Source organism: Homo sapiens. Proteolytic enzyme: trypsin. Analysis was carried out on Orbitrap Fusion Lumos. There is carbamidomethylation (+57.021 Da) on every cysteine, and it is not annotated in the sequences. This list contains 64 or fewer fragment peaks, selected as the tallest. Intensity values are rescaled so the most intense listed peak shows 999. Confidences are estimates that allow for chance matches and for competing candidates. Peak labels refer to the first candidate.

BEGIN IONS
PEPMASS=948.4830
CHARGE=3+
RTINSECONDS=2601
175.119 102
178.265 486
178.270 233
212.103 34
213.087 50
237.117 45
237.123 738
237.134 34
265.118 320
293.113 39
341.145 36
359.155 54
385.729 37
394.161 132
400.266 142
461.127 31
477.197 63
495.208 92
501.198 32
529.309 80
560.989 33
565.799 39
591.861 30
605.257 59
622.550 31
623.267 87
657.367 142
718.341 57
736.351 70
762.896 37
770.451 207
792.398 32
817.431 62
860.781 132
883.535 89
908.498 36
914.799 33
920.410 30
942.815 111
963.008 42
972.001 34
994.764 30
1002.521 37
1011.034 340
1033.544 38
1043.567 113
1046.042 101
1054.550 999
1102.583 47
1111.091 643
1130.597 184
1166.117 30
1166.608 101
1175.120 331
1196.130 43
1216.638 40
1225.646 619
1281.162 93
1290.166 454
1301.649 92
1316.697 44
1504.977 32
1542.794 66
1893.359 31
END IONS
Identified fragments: y(1) at 175.12, a(2) at 237.12, b(2) at 265.12, internal YE at 293.11, internal ETQ-H2O at 341.15, internal ETQ at 359.16, y(6)^2 at 385.73, b(3) at 394.16, y(3) at 400.27, b(4)-H2O at 477.20, b(4) at 495.21, y(4) at 529.31, y(9)^2 at 565.80, b(5)-H2O at 605.26, b(5) at 623.27, y(5) at 657.37, b(6)-H2O at 718.34, b(6) at 736.35, y(13)-H2O^2 at 762.90, y(6) at 770.45, y(21)^3 at 817.43, y(7) at 883.54, y(23)^3 at 914.80, parent-NH3^3 at 942.82, y(17)-NH3^2 at 1002.52, y(17)^2 at 1011.03, y(8) at 1043.57, y(18)-NH3^2 at 1046.04, y(18)^2 at 1054.55, y(19)-NH3^2 at 1102.58, y(19)^2 at 1111.09, y(9) at 1130.60, y(20)-H2O^2 at 1166.12, y(20)-NH3^2 at 1166.61, y(20)^2 at 1175.12, y(21)-H2O^2 at 1216.64, y(21)^2 at 1225.65, y(22)-H2O^2 at 1281.16, y(22)^2 at 1290.17, b(11) at 1301.65, y(11) at 1316.70, y(13) at 1542.79
Suggested sequence: TYETQISPRPQPESVSCILQEPKR (99%)
Monoisotopic mass: 2842.4283 Da; Error: -0.4 ppm; Intensity explained: 82%; Bond coverage: 17 of 23; Measured neutral mass: 2842.427 Da; Peptide ends: one end was not made by the enzyme; Stretches of unproven order: P8-Q11, P12-E13, S14-V15, P22-K23